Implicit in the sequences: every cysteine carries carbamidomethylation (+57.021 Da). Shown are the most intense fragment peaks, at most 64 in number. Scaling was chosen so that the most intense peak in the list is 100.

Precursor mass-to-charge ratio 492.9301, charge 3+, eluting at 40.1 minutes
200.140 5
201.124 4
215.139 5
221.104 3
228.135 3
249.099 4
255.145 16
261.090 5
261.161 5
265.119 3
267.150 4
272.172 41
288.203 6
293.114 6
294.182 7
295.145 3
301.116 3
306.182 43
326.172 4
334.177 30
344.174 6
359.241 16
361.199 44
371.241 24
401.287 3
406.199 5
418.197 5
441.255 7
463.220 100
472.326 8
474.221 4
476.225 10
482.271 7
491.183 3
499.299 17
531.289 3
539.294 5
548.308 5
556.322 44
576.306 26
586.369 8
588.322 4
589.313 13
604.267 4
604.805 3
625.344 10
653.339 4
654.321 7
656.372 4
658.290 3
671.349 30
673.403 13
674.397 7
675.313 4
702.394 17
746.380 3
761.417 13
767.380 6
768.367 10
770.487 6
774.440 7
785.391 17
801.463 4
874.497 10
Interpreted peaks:
m/z 359.241: y3
m/z 673.403: y6
m/z 472.326: y4
m/z 586.369: y5
m/z 774.440: y7
m/z 288.203: y2
m/z 215.139: b2
m/z 326.172: b3-H2O
m/z 656.372: y6-NH3
m/z 604.267: b5
Putative IDs:
* LTEMEVTSNIALR (probable)
Mass error: +2.1 ppm | Matched intensity: 10% | Bond coverage: 8 of 12 | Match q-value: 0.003 | Taxon: Galleria mellonella | Stretches of unproven order: L1-T2, E3-E5, L12-R13

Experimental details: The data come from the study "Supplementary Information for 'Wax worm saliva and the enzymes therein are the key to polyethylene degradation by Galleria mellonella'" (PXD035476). The sample derives from Galleria mellonella. The sample: material: saliva; time: larva; medium: beeswax. Digested with trypsin. Measured on Q Exactive HF.